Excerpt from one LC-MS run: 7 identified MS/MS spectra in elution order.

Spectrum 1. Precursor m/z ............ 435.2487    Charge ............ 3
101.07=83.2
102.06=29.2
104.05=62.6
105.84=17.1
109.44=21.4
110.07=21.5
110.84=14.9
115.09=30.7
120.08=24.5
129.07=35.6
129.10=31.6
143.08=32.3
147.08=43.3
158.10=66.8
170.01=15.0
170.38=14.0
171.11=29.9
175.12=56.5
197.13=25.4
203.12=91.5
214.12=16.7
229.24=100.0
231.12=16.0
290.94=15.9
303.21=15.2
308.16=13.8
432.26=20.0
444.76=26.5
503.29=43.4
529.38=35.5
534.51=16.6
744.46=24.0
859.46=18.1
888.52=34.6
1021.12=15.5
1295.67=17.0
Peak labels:
* 101.07 = imm(Q)
* 147.08 = a2+
* 175.12 = y1+
* 303.21 = y2+
* 444.76 = y8++
* 529.38 = y4+
* 744.46 = y6+
* 888.52 = y8+
Candidate sequences:
#1 SSQIGSSQLLKR 0.90
Protein match: KAT8 regulatory NSL complex subunit 3 (KANSL3, Q9P2N6)
Protein positions: 554-565

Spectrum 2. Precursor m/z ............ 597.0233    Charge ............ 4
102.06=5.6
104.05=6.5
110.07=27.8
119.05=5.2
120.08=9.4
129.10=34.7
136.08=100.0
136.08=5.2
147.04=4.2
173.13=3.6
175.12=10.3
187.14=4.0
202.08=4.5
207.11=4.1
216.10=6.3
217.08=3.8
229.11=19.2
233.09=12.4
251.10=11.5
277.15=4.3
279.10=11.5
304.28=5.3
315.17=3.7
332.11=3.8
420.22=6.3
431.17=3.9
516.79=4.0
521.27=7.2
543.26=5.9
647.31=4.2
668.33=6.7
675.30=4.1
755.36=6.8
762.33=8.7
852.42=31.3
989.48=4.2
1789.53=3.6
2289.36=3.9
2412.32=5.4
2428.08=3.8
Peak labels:
* 104.05 = imm(M)
* 110.07 = imm(H)
* 120.08 = imm(F)
* 136.08 = imm(Y)
* 175.12 = y1+
* 202.08 = NS internal
* 217.08 = DT internal
* 251.10 = a2+
* 279.10 = b2+
* 315.17 = INS internal
* 332.11 = DDT internal
* 420.22 = y4+
* 431.17 = DDTV internal
* 521.27 = y5+
* 668.33 = y6+
* 675.30 = y13++
* 755.36 = y7+
* 852.42 = y8+
* 989.48 = y9+
Candidate sequences:
#1 YDDTVKINSMGGDHPSFTSGTR 0.90
Protein match: Zinc finger protein 318 (ZNF318, Q5VUA4)
Protein positions: 276-297

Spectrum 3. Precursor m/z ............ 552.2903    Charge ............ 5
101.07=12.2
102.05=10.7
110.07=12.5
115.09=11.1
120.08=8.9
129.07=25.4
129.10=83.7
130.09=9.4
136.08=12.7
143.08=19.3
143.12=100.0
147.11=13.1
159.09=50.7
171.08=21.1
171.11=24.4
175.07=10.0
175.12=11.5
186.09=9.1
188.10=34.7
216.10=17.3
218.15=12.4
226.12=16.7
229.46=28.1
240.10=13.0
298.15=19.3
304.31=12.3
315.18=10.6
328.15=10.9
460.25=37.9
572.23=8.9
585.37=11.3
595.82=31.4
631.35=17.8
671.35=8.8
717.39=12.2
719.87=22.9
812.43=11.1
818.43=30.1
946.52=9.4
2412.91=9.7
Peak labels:
* 101.07 = imm(Q)
* 102.05 = imm(E)
* 120.08 = imm(F)
* 143.12 = a2+
* 159.09 = imm(W)
* 171.11 = b2+
* 175.07 = SS internal
* 175.12 = y1+
* 226.12 = PQ internal
* 315.18 = WK internal
* 328.15 = PET internal
* 460.25 = y4+
* 572.23 = PQDSSG internal
* 595.82 = y10++
* 631.35 = y11++
* 717.39 = y6+
* 812.43 = b7+
* 818.43 = y7+
* 946.52 = y8+
Candidate sequences:
#1 GIWKPETPQDSSGLAPFKTKEPSTR 0.90

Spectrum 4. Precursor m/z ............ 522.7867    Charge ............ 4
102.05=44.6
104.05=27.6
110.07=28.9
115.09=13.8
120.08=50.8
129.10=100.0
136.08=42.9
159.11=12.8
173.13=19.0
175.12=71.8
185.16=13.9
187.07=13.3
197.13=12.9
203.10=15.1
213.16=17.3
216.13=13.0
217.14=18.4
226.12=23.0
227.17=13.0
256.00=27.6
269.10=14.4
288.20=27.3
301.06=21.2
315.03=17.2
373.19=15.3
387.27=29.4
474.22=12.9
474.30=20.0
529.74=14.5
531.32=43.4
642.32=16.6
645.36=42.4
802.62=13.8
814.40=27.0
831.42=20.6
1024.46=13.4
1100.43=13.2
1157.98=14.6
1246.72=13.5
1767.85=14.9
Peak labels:
* 102.05 = imm(E)
* 175.12 = y1+
* 216.13 = b2+
* 288.20 = y2+
* 387.27 = y3+
* 474.30 = y4+
* 531.32 = y5+
* 645.36 = y6+
* 814.40 = y8-NH3+
* 831.42 = y8+
Candidate sequences:
#1 SKDSVEKLATVVGENGSVLR 0.90
Protein match: Inner centromere protein (INCENP, Q9NQS7)
Protein positions: 103-122

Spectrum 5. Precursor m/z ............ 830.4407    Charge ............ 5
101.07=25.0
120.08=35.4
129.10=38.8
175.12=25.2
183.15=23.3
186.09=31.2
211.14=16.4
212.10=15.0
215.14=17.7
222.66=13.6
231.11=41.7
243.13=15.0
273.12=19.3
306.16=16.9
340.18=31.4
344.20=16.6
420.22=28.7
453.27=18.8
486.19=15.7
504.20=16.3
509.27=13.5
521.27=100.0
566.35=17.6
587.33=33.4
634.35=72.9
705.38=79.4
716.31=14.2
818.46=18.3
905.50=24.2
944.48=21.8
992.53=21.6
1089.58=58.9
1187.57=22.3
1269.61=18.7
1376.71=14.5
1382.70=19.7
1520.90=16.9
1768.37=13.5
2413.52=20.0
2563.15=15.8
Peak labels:
* 101.07 = a1+
* 120.08 = imm(F)
* 175.12 = y1+
* 183.15 = IP-CO internal
* 186.09 = b2+
* 211.14 = IP internal
* 212.10 = PN internal
* 215.14 = TI internal
* 243.13 = IE internal
* 273.12 = b3+
* 340.18 = PIE internal
* 420.22 = y4+
* 453.27 = IPIE internal
* 504.20 = b5-NH3+
* 509.27 = PSPNI internal
* 521.27 = y5+
* 566.35 = PIELI internal
* 634.35 = y6+
* 705.38 = y7+
* 818.46 = y8+
* 905.50 = y9+
* 992.53 = y10+
* 1089.58 = y11+
* 1269.61 = b12-NH3+
* 1382.70 = b13-NH3+
Candidate sequences:
#1 QGSFTIEKPSPNIPIELIPHINKQTSSTPSSLALTSASR as its M+1 isotope 0.90

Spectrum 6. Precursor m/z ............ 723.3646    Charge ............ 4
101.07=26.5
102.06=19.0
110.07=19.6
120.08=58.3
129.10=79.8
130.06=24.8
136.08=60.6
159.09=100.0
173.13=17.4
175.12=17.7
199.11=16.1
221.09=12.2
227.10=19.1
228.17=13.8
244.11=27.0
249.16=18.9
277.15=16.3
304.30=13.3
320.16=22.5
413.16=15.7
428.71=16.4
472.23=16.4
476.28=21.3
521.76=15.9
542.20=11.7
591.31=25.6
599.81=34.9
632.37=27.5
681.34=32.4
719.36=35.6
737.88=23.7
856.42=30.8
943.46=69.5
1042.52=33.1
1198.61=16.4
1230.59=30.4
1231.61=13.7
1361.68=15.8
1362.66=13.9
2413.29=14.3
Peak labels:
* 101.07 = imm(Q)
* 102.06 = imm(E)
* 110.07 = imm(H)
* 136.08 = imm(Y)
* 159.09 = imm(W)
* 175.12 = y1+
* 199.11 = PE-CO internal
* 221.09 = YG internal
* 227.10 = PE internal
* 228.17 = b2+
* 244.11 = GW internal
* 249.16 = IY-CO internal
* 277.15 = IY internal
* 320.16 = YGV internal
* 413.16 = PEGE internal
* 428.71 = y7++
* 472.23 = y8++
* 476.28 = y4+
* 521.76 = y9++
* 542.20 = PEGEE internal
* 591.31 = y5+
* 599.81 = y11++
* 632.37 = b5+
* 681.34 = y12++
* 719.36 = y6+
* 737.88 = y13++
* 856.42 = y7+
* 943.46 = y8+
* 1042.52 = y9+
* 1198.61 = y11+
* 1230.59 = b11+
* 1231.61 = b11+ M+1
* 1361.68 = y12+
Candidate sequences:
#1 VKIYQPEGEEGWLYGVVSHQDSITR 0.99
Protein match: Lysine-specific demethylase 3B (KDM3B, Q7LBC6)
Protein positions: 203-227

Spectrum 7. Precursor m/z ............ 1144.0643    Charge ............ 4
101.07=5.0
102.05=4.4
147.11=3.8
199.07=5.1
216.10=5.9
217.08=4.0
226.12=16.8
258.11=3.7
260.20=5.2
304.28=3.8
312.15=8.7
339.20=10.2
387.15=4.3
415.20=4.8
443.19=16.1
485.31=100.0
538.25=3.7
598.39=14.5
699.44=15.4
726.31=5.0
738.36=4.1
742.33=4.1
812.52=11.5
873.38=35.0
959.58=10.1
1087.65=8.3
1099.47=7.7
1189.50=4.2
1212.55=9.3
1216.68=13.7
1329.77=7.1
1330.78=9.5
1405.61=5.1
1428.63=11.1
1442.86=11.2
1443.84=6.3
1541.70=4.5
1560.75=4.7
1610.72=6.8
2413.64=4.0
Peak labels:
* 101.07 = imm(Q)
* 102.05 = imm(E)
* 147.11 = y1+
* 199.07 = SE-H2O internal
* 216.10 = SQ internal
* 217.08 = SE internal
* 226.12 = PQ internal
* 258.11 = EQ internal
* 260.20 = y2+
* 312.15 = PDV internal
* 339.20 = LPQ internal
* 387.15 = EQE internal
* 415.20 = a4+
* 443.19 = b4+
* 485.31 = y4+
* 598.39 = y5+
* 699.44 = y6+
* 726.31 = b7+
* 812.52 = y7+
* 873.38 = b8+
* 959.58 = y8+
* 1087.65 = y9+
* 1099.47 = b10+
* 1212.55 = b11+
* 1216.68 = y10+
* 1329.77 = y11+
* 1330.78 = y11+ M+1
* 1428.63 = b13+
* 1442.86 = y12+
* 1443.84 = y12+ M+1
* 1541.70 = b14+
* 1610.72 = b15-H2O+
Candidate sequences:
#1 MPDVPDAFPELSELSVSQLTDMNEQEEVLLEQFLTLPQLK 0.90
Protein match: Vacuolar protein sorting-associated protein 37A (VPS37A, Q8NEZ2)
Protein positions: 224-263

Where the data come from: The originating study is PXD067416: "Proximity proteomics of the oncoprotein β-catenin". Organism of origin: Homo sapiens. Conditions of this sample: strain: HEK293T; material: cells, streptavidin pull-down of biotinylated proteins; treatment: biotin; dose: 500 µM biotin; time: 0.5 h biotin labelling; medium: DMEM with 10% fetal bovine serum. The proteins were cleaved with trypsin. Mass spectrometer LTQ Orbitrap Velos, fragmentation HCD.